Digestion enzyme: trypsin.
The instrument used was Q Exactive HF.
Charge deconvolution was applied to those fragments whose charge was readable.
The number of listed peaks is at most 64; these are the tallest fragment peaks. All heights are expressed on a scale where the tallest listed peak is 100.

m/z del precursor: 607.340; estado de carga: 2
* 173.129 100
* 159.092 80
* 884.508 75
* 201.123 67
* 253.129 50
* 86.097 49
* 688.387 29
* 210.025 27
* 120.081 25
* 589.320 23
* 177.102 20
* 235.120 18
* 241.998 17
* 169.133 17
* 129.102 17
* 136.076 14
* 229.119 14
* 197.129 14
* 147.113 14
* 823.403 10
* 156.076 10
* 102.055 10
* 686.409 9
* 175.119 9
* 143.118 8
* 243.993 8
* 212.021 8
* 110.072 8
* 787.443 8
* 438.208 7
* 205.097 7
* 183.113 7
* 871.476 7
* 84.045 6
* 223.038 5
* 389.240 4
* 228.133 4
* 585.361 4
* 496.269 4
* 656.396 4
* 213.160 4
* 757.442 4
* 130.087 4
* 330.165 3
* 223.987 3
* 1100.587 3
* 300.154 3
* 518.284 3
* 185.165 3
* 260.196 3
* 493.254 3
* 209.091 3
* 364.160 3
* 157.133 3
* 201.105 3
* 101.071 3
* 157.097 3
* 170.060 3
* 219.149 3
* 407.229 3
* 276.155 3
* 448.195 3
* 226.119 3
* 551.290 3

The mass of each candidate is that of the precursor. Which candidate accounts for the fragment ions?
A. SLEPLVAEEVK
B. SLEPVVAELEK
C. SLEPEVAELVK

Candidate B, SLEPVVAELEK.

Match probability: 0.99
What each peak is: 147.113: y1 | 276.155: y2 | 389.240: y3 | 518.284: y4 | 589.320: y5 | 688.387: y6 | 884.508: y8 | 201.123: b2 | 330.165: b3 | 129.102: y1-H2O | 130.087: y1-NH3 | 183.113: b2-H2O | 173.129: a2 | 169.133: int PV-CO | 197.129: int PV | 300.154: int VAE | 84.045: immonium E-H2O | 86.097: immonium L/I | 102.055: immonium E